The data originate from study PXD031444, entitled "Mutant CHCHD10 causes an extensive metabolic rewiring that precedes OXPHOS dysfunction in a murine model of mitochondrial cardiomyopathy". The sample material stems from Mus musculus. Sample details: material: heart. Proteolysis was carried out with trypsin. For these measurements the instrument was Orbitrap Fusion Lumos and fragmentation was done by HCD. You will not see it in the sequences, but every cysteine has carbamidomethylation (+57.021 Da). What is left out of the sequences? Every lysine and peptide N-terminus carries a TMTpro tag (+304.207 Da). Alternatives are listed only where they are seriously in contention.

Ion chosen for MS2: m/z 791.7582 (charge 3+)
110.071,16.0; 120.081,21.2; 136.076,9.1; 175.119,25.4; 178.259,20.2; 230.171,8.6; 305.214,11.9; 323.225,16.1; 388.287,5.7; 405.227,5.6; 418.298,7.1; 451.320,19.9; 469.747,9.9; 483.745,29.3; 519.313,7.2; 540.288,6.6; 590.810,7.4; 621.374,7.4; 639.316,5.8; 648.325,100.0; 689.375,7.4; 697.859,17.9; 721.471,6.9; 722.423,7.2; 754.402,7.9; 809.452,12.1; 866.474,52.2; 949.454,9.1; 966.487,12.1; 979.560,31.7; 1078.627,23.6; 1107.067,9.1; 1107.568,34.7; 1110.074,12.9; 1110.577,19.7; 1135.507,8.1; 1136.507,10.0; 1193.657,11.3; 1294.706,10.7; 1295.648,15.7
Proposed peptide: RMNMEITDVLGSTSLFVR
Probability correct: 0.99
Modifications: only the fixed ones
Molecular formula: C96[13C]7H174N26[15N]2O31S2
Calculated mass: 2372.2517 Da
Precursor mass error: +0.5 ppm
Matched intensity: 67%
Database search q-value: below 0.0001
From protein: Titin (Ttn, A2ASS6)
Species: Mus musculus
Order not fixed by the main ion series: R1-E5, S14-V17
Peaks accounted for: 648.325 [b8++], 866.474 [y8], 979.560 [y9], 483.745 [b5++], 175.119 [y1], 1078.627 [y10], 120.081 [immonium F], 697.859 [b9++], 1295.648 [b8], 809.452 [y7], 966.487 [b5], 305.214 [intact tag], 1193.657 [y11], 1294.706 [y12], 949.454 [b5-NH3], 754.402 [b10++], 621.374 [y5], 590.810 [b7++], 689.375 [b3-NH3], 722.423 [y6], 540.288 [b6++], 639.316 [b8-H2O++], 405.227 [y7++]